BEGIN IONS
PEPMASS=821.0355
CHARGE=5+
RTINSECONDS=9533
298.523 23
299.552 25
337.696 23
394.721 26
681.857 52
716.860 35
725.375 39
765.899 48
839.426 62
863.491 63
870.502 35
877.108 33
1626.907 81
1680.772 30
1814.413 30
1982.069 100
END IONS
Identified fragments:
681.86	b11++
716.86	b12-NH3++
725.38	b12++
765.90	b13-H2O++
839.43	b14++
863.49	y16++
870.50	y8+
1626.91	y15+
1982.07	y18+
Candidates: {"LHEEELRDLQVSVESQQVQQVEVEATVKPELTAALR": 0.60}
Precursor neutral mass: 4100.141 Da

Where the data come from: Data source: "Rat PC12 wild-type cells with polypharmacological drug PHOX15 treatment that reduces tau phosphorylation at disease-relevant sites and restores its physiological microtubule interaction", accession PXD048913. The sample derives from Rattus norvegicus. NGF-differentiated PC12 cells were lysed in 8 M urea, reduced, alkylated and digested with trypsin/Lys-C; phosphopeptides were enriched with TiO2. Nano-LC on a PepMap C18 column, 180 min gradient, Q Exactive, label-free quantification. Peptides were produced with trypsin as the protease. The instrument used was Q Exactive.